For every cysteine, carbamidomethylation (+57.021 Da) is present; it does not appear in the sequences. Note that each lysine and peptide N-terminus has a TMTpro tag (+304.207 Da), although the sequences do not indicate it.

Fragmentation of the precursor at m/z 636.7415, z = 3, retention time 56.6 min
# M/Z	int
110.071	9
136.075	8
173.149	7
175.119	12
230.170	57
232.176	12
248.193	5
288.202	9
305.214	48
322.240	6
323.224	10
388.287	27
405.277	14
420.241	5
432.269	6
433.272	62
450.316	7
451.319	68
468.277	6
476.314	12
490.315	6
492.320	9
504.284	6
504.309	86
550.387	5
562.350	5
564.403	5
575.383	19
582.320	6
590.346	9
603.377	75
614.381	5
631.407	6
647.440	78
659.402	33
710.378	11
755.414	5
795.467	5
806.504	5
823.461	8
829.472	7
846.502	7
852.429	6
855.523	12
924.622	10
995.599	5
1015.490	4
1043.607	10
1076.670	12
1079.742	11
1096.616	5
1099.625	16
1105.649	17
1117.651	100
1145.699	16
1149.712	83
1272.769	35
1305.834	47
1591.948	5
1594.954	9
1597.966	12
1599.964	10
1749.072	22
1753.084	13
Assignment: QAVPEKPVK
Confidence: 99%
Other contenders: none close
Molecular formula: C69[13C]21H153N15[15N]6O22; Precursor error: +0.1 ppm; Taxon: Mus musculus; Order taken from the database: P4-E5
Fragment assignments:
ion	m/z
b2	504.309
y3	647.440
b3	603.377
y1	451.319
b1	433.272
whole tag	305.214
y6	1305.834
int. PEK	659.402
a3	575.383
a1	405.277
a2	476.314
int. PEKPV	855.523
y4	1079.742
b5	829.472
y2	550.387

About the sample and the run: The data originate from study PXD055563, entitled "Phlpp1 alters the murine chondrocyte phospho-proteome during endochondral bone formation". The sample was sourced from Mus musculus. Cell lysis in SDS/TEAB, S-trap trypsin digestion, TMTpro labelling, basic pH fractionation into 12 concatenated fractions; part analysed as total proteome, rest Fe-NTA phosphopeptide enriched; nanoLC C18 120 min gradient, Orbitrap Eclipse DDA. Digestion protease: trypsin.